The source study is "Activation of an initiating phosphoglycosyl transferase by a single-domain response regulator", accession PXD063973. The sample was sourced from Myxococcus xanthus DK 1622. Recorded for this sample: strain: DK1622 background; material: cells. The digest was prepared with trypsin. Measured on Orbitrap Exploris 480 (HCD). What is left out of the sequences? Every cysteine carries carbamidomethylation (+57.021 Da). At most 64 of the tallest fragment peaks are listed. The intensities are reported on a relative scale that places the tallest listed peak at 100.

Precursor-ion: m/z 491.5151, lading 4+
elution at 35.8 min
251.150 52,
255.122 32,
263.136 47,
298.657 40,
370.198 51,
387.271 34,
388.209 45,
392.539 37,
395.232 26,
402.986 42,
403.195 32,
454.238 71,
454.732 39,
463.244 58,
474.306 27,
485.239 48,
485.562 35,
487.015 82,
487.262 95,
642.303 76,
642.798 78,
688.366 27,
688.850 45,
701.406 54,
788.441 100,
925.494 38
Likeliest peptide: HLHHADITIHSGAWVLR
P(correct): 0.99
Modified residues: none
Monoisotopic mass: 1962.0336 Da
Precursor error: -1.2 ppm
Explained intensity: 60%
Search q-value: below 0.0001
Source protein: Ribosome hibernation promoting factor (yfiA, Q1DDE8)
Protein's organism: Myxococcus xanthus
Measured neutral mass: 1962.031 Da
Stretches of unproven order: H1-L2, D6-I9, G12-W14, V15-R17
Annotation: [(251.150, "b2"), (263.136, "b4++"), (298.657, "b5++"), (370.198, "b3-H2O"), (387.271, "y3"), (388.209, "b3"), (392.539, "b10+++"), (454.238, "b8-H2O++"), (454.732, "y8-NH3++"), (487.015, "p-H2O++++"), (487.262, "p-NH3++++"), (701.406, "y6"), (788.441, "y7"), (925.494, "y8")]